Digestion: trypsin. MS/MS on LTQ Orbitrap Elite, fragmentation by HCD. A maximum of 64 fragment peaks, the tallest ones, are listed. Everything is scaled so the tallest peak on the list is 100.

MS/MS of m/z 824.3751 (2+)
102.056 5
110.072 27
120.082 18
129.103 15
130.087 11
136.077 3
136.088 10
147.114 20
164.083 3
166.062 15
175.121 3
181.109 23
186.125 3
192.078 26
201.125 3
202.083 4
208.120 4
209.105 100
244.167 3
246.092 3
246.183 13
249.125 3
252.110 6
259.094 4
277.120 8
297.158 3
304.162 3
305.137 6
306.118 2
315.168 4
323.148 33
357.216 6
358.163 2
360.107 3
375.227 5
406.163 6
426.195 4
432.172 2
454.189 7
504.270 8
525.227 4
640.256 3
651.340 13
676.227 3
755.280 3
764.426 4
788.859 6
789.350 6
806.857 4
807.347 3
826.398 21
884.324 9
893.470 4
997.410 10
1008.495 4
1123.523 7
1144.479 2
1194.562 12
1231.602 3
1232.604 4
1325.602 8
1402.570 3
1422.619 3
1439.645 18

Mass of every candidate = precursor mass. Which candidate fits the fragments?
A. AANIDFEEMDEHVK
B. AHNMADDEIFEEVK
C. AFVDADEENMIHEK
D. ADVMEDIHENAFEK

Chosen: B (AHNMADDEIFEEVK). Ion matches (b and y): 4 for A, 23 for B, 3 for C and 2 for D.

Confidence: secure
Assignments: 102.056 [imm E], 110.072 [imm H], 120.082 [imm F], 129.103 [y1-H2O], 130.087 [y1-NH3], 147.114 [y1], 181.109 [a2], 209.105 [b2], 246.092 [internal-NM], 246.183 [y2], 249.125 [internal-FE-CO], 252.110 [internal-HN], 259.094 [internal-EE], 277.120 [internal-FE], 305.137 [b3-H2O], 306.118 [b3-NH3], 323.148 [b3], 357.216 [y3-H2O], 358.163 [internal-DEI], 360.107 [internal-DDE], 375.227 [y3], 406.163 [internal-FEE], 426.195 [a4], 454.189 [b4], 504.270 [y4], 525.227 [b5], 640.256 [b6], 651.340 [y5], 755.280 [b7], 764.426 [y6], 788.859 [y13^2], 884.324 [b8], 893.470 [y7], 997.410 [b9], 1008.495 [y8], 1123.523 [y9], 1144.479 [b10], 1194.562 [y10], 1325.602 [y11], 1402.570 [b12], 1422.619 [y12-NH3], 1439.645 [y12]